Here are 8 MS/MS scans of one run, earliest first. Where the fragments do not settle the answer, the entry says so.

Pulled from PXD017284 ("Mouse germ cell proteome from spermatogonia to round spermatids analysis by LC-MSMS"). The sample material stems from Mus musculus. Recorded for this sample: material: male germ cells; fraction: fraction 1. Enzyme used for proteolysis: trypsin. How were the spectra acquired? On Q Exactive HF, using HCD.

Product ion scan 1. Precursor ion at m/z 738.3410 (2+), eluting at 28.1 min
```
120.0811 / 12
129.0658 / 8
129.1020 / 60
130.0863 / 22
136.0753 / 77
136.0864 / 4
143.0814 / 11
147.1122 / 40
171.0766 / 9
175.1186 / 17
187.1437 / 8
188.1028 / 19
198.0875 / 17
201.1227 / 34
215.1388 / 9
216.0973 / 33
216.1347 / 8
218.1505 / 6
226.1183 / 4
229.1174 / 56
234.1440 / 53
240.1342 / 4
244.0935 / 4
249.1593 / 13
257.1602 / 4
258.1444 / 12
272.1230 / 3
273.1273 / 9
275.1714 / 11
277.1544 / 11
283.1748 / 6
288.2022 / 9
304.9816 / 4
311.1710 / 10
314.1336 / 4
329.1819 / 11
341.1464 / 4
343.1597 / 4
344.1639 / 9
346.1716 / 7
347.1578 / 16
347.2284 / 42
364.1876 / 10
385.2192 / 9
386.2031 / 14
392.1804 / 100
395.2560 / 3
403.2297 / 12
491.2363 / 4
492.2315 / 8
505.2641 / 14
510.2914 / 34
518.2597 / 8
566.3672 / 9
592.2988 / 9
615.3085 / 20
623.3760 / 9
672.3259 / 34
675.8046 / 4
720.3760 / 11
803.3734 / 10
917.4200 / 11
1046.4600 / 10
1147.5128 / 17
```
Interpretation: NTLTENMGPN[+0.9840]QQK - very strong, 99%
Modifications: deamidation on N10
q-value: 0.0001
Ion assignments:
129.10  y_1-H2O
130.09  y_1-NH3
147.11  y_1
188.10  a_2
198.09  b_2-H2O
216.10  b_2
257.16  y_2-H2O
258.14  y_2-NH3
275.17  y_2
311.17  b_3-H2O
329.18  b_3
341.15  internal PN[+0.9840]Q
385.22  y_3-H2O
386.20  y_3-NH3
403.23  y_3
518.26  y_4
615.31  y_5
672.33  y_6
803.37  y_7
917.42  y_8
1046.46  y_9
1147.51  y_10

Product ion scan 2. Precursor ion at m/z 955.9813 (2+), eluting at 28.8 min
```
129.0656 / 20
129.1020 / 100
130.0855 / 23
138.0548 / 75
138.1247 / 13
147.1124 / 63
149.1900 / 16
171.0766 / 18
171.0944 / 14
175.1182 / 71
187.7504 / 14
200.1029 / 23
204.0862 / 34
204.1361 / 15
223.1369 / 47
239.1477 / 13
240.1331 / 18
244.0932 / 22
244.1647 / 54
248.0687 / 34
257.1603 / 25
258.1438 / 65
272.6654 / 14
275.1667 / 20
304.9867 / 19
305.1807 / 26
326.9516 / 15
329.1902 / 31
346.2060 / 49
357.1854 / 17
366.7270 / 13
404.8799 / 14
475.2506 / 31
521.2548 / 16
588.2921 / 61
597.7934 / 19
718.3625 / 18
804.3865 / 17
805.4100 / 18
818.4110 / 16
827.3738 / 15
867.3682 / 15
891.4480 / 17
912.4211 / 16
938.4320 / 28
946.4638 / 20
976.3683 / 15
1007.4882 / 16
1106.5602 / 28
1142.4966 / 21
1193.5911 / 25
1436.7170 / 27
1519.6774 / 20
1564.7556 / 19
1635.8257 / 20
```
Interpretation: AREPHTESVVSIEEAQK via the M+1 peak - very strong, 98%
Modifications: none
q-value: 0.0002
Ion assignments:
129.10  y_1-H2O
130.09  y_1-NH3
147.11  y_1
257.16  y_2-H2O
258.14  y_2-NH3
275.17  y_2
329.19  a_3
346.21  y_3
357.19  b_3
475.25  y_4
588.29  b_11-H2O++
718.36  b_13++
818.41  b_15++
946.46  precursor-H2O++
1007.49  b_9
1106.56  b_10
1193.59  b_11
1564.76  b_14

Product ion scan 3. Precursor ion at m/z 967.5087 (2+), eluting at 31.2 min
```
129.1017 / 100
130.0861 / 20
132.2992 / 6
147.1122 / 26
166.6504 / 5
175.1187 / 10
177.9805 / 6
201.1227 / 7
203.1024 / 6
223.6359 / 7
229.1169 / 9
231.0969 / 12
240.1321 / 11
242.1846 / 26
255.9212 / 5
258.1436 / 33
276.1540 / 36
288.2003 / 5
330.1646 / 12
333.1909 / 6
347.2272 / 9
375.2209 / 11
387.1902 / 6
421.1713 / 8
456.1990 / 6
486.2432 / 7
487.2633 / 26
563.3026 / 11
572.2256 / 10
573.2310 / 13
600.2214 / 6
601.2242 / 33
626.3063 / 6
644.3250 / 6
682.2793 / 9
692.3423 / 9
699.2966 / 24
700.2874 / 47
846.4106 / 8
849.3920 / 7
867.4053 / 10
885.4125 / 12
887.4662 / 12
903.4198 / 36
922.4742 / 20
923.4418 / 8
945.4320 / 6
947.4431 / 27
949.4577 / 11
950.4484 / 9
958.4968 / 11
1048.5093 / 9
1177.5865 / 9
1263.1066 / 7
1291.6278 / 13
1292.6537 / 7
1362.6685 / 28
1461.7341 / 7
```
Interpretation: LKTEVADKENIESTVEK via the M+1 peak - very strong, 99%
Modifications: none
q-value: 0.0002
Ion assignments:
129.10  y_1-H2O
130.09  y_1-NH3
147.11  y_1
242.18  b_2
258.14  y_2-H2O
276.15  y_2
330.16  internal TEV
375.22  y_3
563.30  y_5
692.34  y_6
846.41  y_15++
958.50  precursor-NH3++
1048.51  y_9
1291.63  y_11
1362.67  y_12
1461.73  y_13

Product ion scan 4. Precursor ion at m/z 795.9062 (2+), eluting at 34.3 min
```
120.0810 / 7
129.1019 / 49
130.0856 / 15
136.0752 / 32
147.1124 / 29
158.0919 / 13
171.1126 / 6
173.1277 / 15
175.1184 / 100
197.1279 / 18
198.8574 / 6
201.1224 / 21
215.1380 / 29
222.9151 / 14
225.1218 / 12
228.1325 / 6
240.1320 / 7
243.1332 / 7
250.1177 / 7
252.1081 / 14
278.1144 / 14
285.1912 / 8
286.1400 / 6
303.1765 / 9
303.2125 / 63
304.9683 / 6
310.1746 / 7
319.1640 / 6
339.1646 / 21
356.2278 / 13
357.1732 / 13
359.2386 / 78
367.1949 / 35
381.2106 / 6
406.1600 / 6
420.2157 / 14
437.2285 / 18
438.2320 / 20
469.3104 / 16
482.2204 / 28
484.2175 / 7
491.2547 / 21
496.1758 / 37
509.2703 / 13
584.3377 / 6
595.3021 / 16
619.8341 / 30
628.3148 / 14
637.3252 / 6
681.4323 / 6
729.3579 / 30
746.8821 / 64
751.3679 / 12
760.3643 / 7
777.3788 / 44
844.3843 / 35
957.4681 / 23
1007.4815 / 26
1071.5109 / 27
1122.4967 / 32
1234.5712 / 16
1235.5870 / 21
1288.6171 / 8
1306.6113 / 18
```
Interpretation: KGVAIN[+0.9840]MVTEEDKR - very strong, 99%
Modifications: deamidation on N6
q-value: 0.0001
Ion assignments:
158.09  y_1-NH3
175.12  y_1
228.13  internal GVA
285.19  b_3
303.21  y_2
356.23  b_4
469.31  b_5
584.34  b_6
777.38  y_6
1007.48  y_8
1122.50  y_9
1235.59  y_10
1288.62  b_12
1306.61  y_11

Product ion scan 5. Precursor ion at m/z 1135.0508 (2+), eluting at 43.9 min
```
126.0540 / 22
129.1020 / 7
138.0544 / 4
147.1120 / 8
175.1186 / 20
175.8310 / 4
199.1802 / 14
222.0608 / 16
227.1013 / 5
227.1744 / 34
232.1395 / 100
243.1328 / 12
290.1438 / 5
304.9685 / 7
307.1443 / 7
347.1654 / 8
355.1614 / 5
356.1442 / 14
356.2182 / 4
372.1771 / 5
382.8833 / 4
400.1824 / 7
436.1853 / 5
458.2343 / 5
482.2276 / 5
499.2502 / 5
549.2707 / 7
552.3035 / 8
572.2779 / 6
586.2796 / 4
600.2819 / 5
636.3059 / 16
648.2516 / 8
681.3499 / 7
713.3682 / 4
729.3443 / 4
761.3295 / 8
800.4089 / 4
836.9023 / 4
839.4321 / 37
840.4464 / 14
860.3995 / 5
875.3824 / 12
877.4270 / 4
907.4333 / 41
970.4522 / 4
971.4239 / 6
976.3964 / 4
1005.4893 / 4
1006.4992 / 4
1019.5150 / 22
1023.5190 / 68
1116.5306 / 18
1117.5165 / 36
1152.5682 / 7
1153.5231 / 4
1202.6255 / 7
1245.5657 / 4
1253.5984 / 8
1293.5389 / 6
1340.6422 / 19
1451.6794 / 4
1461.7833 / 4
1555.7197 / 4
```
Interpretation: LLLEEDSQSTEPSPGLNSSHK via the M+1 peak - very strong, 99%
Modifications: none
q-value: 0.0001
Ion assignments:
129.10  y_1-H2O
147.11  y_1
199.18  a_2
227.17  b_2
356.22  internal LLE
372.18  internal LEE
458.23  y_4
572.28  y_5
713.37  b_6
800.41  b_7
839.43  y_8
1006.50  y_10-NH3
1023.52  y_10
1116.53  b_10
1152.57  y_11
1245.57  b_11
1253.60  y_12
1340.64  y_13
1451.68  y_14-NH3
1555.72  y_15

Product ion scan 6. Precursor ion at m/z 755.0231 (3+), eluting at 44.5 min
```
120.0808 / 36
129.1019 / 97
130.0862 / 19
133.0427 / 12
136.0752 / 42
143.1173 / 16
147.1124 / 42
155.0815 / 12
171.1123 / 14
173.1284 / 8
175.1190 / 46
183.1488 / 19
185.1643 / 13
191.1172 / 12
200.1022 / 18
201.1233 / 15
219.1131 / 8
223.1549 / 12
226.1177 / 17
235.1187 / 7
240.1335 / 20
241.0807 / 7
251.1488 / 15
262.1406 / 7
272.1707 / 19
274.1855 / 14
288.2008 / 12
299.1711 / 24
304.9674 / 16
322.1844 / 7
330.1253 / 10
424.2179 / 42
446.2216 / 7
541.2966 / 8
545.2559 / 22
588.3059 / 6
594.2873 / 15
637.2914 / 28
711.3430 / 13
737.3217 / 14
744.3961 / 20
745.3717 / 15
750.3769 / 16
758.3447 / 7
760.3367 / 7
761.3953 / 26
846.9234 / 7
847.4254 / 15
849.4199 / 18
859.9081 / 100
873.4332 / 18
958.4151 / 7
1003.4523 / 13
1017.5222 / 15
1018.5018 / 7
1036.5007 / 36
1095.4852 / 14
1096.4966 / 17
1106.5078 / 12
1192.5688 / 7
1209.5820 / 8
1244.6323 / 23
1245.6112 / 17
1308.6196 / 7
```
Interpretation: KEATDPRPYEAEN[+0.9840]AIESWR - moderate, 75%
Ion assignments:
136.08  Imm-Y
175.12  y_1
240.13  b_2-H2O
545.26  b_5
594.29  b_10++
761.40  y_6
859.91  y_14++

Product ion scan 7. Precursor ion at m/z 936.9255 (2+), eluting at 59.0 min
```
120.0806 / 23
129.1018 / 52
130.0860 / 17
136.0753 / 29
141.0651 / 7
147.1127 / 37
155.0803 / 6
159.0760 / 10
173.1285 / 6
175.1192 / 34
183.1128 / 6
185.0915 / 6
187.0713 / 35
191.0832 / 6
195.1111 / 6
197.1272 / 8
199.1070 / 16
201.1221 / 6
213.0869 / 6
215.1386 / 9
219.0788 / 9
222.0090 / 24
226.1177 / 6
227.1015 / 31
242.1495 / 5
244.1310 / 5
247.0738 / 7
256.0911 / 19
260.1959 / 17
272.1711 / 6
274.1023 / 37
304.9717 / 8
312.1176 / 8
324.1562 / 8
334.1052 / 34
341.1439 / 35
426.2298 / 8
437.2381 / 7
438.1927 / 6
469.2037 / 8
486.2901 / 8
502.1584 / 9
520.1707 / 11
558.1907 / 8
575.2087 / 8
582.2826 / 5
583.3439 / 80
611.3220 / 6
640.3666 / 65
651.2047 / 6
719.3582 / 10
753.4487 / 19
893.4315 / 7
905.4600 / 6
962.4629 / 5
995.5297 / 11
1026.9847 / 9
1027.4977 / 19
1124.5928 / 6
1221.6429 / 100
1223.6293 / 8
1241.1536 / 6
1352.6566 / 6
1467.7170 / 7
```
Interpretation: GESMDMPENQLGPPELK via the M+1 peak - very strong, 99%
Modifications: none
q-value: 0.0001
Ion assignments:
129.10  y_1-H2O
130.09  y_1-NH3
147.11  y_1
155.08  internal GP
159.08  a_2
187.07  b_2
191.08  internal SM-CO
195.11  internal PP
199.11  internal PE-CO
219.08  internal SM
227.10  internal PE
242.15  internal QL
247.07  internal MD
256.09  b_3-H2O
260.20  y_2
274.10  b_3
324.16  internal PPE
334.11  internal SMD
341.14  internal PEN
437.24  internal PPEL
469.20  internal PENQ
486.29  y_4
502.16  b_5-H2O
520.17  b_5
582.28  internal PENQL
583.34  y_5
611.32  y_11++
640.37  y_6
651.20  b_6
753.45  y_7
1124.59  y_10
1221.64  y_11
1467.72  y_13

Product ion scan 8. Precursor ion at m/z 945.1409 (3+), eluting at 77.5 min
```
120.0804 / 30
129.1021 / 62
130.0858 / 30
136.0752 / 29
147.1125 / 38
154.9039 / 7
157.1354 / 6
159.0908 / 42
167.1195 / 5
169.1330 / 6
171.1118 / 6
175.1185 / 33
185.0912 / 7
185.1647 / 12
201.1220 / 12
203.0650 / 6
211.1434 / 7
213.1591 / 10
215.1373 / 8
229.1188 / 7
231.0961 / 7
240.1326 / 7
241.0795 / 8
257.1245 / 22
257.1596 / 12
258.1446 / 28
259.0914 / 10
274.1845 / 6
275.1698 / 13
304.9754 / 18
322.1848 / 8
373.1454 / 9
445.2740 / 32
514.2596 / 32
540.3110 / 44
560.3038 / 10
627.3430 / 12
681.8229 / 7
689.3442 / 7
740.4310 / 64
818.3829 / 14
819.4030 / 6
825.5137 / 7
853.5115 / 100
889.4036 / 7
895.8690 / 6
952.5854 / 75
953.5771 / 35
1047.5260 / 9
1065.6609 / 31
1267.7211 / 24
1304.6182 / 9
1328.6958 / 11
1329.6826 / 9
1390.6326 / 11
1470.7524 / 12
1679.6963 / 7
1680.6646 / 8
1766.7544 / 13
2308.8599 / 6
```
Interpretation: RLEDLLIVISDSDGEETKEEN[+0.9840]GLQK via the M+2 peak - strong, 90%
Modifications: deamidation on N21
Ion assignments:
129.10  y_1-H2O
130.09  y_1-NH3
147.11  y_1
171.11  internal GL
185.16  internal IV-CO
201.12  internal IS
203.07  internal SD
213.16  internal IV
229.12  internal DL
231.10  internal ET
241.08  internal EE-H2O
257.16  y_2-H2O
258.14  y_2-NH3
259.09  internal EE
275.17  y_2
445.27  y_4
514.26  b_4
560.30  y_5
627.34  b_5
681.82  y_12++
689.34  y_6
740.43  b_6
818.38  y_7
825.51  a_7
853.51  b_7
952.59  b_8
1047.53  y_9
1065.66  b_9
1267.72  b_11
1679.70  y_15
1766.75  y_16